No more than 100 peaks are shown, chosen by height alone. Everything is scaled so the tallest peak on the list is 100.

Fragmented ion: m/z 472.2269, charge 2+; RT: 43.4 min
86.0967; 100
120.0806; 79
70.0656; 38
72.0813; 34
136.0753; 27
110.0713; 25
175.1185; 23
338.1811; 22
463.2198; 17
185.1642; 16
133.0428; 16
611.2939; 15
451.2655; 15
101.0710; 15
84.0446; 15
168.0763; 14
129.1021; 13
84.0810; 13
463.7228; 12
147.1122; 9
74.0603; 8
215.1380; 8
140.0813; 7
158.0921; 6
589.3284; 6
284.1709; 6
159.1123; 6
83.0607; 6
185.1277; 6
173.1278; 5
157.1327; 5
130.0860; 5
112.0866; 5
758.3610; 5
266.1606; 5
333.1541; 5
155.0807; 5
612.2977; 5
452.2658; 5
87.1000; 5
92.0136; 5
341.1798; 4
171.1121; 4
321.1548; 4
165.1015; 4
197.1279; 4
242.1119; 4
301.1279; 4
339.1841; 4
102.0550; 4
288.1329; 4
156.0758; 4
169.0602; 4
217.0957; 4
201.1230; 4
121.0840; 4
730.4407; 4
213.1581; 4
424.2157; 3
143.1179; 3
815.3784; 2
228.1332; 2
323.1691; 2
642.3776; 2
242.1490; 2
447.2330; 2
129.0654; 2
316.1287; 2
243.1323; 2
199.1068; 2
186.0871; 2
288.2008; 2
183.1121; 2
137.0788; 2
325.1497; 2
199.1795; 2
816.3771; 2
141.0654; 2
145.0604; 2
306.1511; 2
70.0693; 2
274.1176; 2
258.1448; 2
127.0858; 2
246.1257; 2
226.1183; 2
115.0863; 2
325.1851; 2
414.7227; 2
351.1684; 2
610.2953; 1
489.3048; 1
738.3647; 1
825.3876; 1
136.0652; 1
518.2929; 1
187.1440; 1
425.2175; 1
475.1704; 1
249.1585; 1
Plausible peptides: {"QGFC[+57.0215]IYR": "confident, 99%"}
Mods: carbamidomethylation on C4; Monoisotopic mass: 942.4382 Da; Matched intensity: 56%; From protein: Ribosomal protein L15 (PANT1444_LOCUS1709, A0A7S0HAE4); Protein positions: 57-63; Species: Phaeocystis antarctica; Measured neutral mass: 942.439 Da; Residues the ladder does not order: none
Identified fragments:
Q-NH3 immonium 84.0446
L/I immonium 86.0967
L/I immonium isotope 87.1000
a1 101.0710
R-NH3 immonium 112.0866
F immonium 120.0806
F immonium isotope 121.0840
C(cam) immonium 133.0428
Y immonium 136.0753
Y immonium isotope 137.0788
a2 158.0921
b2-H2O 168.0763
b2-NH3 169.0602
y1 175.1185
b2 186.0871
y4++ 306.1511
b3-NH3 316.1287
y2-NH3 321.1548
b3 333.1541
y2 338.1811
y2 isotope 339.1841
y3 451.2655
y3 isotope 452.2658
prec-H2O++ 463.2198
prec-H2O++ isotope 463.7228
b4-H2O 475.1704
y4 611.2939
y4 isotope 612.2977
y5 758.3610
y6 815.3784
y6 isotope 816.3771

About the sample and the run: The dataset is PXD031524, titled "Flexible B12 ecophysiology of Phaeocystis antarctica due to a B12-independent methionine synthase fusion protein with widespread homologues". Derived from Phaeocystis antarctica. The protease used was trypsin. Measurements were performed with Q Exactive as the instrument.